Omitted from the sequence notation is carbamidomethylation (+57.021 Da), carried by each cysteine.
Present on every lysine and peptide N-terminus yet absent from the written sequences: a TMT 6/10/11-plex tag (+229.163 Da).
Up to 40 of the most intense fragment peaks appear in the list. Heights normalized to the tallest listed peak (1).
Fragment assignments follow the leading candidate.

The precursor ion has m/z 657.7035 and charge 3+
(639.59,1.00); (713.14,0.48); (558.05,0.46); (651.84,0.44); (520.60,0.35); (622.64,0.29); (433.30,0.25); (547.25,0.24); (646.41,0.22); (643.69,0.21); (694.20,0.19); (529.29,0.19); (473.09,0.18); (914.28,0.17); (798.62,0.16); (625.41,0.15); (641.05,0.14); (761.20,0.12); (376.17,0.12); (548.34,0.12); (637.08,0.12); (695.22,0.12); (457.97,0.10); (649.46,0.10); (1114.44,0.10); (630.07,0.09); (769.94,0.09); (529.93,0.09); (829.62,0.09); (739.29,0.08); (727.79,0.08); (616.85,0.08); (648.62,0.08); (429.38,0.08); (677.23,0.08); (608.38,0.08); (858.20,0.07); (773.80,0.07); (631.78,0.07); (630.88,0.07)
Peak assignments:
m/z 376.17: y1 +K
m/z 433.30: y2 +G
m/z 547.25: y3 +N
m/z 694.20: y4 +F
m/z 429.38: y5^2+ +Y
m/z 914.28: y6 +G
m/z 622.64: y9^2+ +DTL
m/z 473.09: b8^2+
m/z 1114.44: b10 +LG
m/z 558.05: b10^2+
m/z 639.59: b11^2+ +Y
m/z 713.14: b12^2+ +F
m/z 769.94: b13^2+ +N
m/z 798.62: b14^2+ +G
m/z 520.60: b9-H2O^2+
m/z 529.29: b3 or b9^2+
m/z 651.84: precursor-H2O^3+
m/z 548.34: y3 isotope
Plausible peptides:
  VLSAAGDTLGYFNGK: 99%
PTMs: only the fixed ones
Formula: C84[13C]8H145N19[15N]2O26
Share of listed intensity explained: 68%
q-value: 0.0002
Protein: ADP-ribosylhydrolase ARH1 (Adprh, P54923)
Protein positions: 14-28
Measured neutral mass: 1970.089 Da
Stretches of unproven order: V1-G6, D7-T8

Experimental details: Sample origin: Mus musculus. Digest: trypsin. The fragments were produced by CID. MS2 resolution: low (0.5 m/z tolerance).